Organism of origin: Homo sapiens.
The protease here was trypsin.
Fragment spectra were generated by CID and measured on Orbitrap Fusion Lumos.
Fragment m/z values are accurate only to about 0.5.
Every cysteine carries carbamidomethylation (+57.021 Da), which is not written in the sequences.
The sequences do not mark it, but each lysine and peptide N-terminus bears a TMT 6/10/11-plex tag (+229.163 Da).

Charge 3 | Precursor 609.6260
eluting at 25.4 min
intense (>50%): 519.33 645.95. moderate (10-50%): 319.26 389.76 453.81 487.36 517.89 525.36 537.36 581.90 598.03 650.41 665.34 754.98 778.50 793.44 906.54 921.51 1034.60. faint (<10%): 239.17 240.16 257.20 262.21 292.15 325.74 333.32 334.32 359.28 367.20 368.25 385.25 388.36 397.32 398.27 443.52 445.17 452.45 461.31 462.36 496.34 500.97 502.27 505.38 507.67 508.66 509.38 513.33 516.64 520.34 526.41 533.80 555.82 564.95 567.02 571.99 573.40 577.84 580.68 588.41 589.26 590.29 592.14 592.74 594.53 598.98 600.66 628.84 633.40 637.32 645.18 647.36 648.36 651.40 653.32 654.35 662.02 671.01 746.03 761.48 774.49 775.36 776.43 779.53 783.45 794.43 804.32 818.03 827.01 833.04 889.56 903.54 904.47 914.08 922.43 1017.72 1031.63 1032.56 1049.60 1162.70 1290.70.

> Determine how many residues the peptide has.
Peptide length = 12 residues.

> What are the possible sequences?
  EQYQQQQQW[+31.9898]GSR (90%)

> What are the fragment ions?
b8 2+ 645.95; y4-H2O 519.33; b7 2+ 581.90; b4 778.50; b6 2+ 517.89; y6 793.44; b2 487.36; b3 650.41; b5 2+ 453.81; b5 906.54; y5 665.34; b4 2+ 389.76; b9 2+ 754.98; y3 319.26; y7 921.51; b6 1034.60; y4 537.36; y8 2+ 525.36; y8 1049.60; y5-H2O 647.36; y7 2+ 461.31; y6 2+ 397.32; b3-NH3 633.40; y7-NH3 904.47; y8-NH3 1032.56; b11 2+ 827.01; b10 2+ 783.45; y2 262.21; b7 1162.70; b4-NH3 761.48; b5-NH3 889.56; b4 isotope 779.53; y6 isotope 794.43; y7-H2O 903.54; b1 359.28; b8 1290.70; y5-H2O isotope 648.36; b3 isotope 651.40; y7 isotope 922.43

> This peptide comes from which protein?
Heterogeneous nuclear ribonucleoprotein D0 (HNRNPD, Q14103), residues 261 to 272.

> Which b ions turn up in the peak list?
b1, b2, b3, b4, b5, b6, b7, b8, b9, b10 and b11.

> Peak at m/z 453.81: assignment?
Peak m/z 453.81 -> b5 2+: the first 5 residues (EQYQQ), charge 2+.

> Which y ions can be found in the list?
y2, y3, y4, y5, y6, y7 and y8.